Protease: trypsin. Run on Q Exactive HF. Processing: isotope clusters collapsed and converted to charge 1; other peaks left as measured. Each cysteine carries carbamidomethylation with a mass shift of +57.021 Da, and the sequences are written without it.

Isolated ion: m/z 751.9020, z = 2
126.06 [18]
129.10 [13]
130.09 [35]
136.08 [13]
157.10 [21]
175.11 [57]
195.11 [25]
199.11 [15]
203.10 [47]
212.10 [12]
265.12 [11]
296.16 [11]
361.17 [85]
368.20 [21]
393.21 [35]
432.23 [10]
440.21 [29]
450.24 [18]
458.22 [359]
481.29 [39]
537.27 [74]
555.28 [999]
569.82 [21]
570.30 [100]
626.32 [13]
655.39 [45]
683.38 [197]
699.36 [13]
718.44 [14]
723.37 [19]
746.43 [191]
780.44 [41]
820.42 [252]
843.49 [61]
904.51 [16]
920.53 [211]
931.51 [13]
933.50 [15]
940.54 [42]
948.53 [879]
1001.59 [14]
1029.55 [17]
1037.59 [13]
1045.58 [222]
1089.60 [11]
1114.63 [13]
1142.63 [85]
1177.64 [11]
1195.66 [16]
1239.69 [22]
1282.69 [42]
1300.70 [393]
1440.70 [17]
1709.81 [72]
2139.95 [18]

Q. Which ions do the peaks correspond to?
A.
361.17  y4
458.22  y5
555.28  y6
626.32  y7
723.37  y8
820.42  y9
933.50  y10
1089.60  y11
1300.70  y13
203.10  b2
570.30  b5
683.38  b6
780.44  b7
948.53  b9
1045.58  b10
1142.63  b11
1239.69  b12
440.21  y5-H2O
537.27  y6-H2O
1282.69  y13-H2O
175.11  a2
655.39  a6
920.53  a9
1114.63  a11
195.11  int PP
199.11  int TP
212.10  int PN
296.16  int PPT
368.20  int PNR
393.21  int PPPT
450.24  int PPPTG
481.29  int PNRL

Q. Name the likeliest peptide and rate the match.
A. TTPNRLPPAPPPTGS (99%)